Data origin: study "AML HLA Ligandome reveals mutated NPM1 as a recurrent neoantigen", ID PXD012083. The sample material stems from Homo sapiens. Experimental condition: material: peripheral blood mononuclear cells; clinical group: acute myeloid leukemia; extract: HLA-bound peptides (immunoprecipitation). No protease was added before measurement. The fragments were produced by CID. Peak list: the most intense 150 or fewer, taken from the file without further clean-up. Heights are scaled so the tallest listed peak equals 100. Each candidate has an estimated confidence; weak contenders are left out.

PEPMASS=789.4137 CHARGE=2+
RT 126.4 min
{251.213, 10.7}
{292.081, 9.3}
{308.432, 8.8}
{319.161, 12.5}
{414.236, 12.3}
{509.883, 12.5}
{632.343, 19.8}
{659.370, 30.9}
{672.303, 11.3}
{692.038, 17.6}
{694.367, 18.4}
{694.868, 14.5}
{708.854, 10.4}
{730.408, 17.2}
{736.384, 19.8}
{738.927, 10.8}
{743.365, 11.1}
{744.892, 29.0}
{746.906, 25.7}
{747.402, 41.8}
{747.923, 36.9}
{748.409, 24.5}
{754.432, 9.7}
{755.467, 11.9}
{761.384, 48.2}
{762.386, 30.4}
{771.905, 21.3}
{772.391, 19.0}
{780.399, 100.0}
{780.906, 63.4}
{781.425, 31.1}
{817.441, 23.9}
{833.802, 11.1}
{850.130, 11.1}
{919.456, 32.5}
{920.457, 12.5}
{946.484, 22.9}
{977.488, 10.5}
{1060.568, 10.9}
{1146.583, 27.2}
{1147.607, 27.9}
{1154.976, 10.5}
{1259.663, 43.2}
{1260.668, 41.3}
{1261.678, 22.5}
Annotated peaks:
  319.161 y3 +QTA
  659.370 y7
  730.408 y8 +A
  817.441 y9 +S
  946.484 y10 +E
  632.343 b6
  761.384 b7 +E
  919.456 b9 +SA
  1146.583 b12 +GGL
  1259.663 b13 +I
  694.367 b14 2+ +Q
  744.892 b15 2+ +T
  414.236 y4-H2O
  736.384 b15-NH3 2+
  694.868 b14 2+ isotope
  762.386 b7 isotope
  920.457 b9 isotope
  1260.668 b13 isotope
  1261.678 b13 2nd isotope
Leading candidate: SAKTMLESAGGLIQTA
Confidence: 0.99
PTMs: none | Elemental formula: C66H116N18O24S | Intensity explained: 46% | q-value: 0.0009 | Protein match: Talin-1 (TLN1, Q9Y490) | Taxon: Homo sapiens | Residues the ladder does not order: S1-L6, G10-L12